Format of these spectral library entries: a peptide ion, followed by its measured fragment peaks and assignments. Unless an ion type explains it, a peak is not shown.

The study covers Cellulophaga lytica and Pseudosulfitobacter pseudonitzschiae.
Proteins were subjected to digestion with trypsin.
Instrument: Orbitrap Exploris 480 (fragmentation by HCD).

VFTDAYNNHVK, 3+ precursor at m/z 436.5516
110.071 6 Imm-H
120.081 97 Imm-F
129.102 17 y1-H2O
130.086 13 y1-NH3
136.076 100 Imm-Y
147.113 29 y1
189.087 9 internal TD-CO
217.082 23 internal TD
219.149 40 a2
221.128 13 internal FT-CO
246.181 8 y2
247.144 8 b2
249.124 6 internal FT
288.119 9 internal TDA
383.243 7 y3
387.702 6 y6++
423.218 9 y7++
480.730 9 y8++
497.284 9 y4
531.261 13 y9++
594.297 6 y5-NH3
595.780 6 y10-H2O++
611.326 24 y5
774.388 25 y6
828.404 5 y7-NH3
845.429 29 y7
943.432 5 y8-NH3
960.457 28 y8
1061.490 6 y9
Conf.: 99%

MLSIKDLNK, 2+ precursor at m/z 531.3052
104.053 35 Imm-M
129.102 89 y1-H2O
130.086 11 y1-NH3
147.113 21 y1
217.137 100 a2
244.131 11 y2-NH3
245.132 22 b2
314.152 10 b3-H2O
332.166 10 b3
374.241 12 y3
409.244 27 y7++
465.786 25 y8++
489.266 16 y4
617.364 27 y5
730.450 13 y6
800.458 12 y7-NH3
817.479 96 y7
930.564 21 y8
Conf.: 99%

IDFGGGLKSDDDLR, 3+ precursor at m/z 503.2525
120.081 80 Imm-F
175.119 24 y1
185.056 6 internal SD-H2O
201.123 32 a2
203.067 6 internal SD
229.118 30 b2
288.203 100 y2
403.231 9 y3
424.710 7 y7++
518.261 8 y4
538.275 15 y10++
566.784 61 y11++
633.289 9 y5
640.318 83 y12++
688.825 11 y13-H2O++
697.831 89 y13++
720.316 52 y6
848.410 30 y7
1132.557 13 y11
Conf.: 99%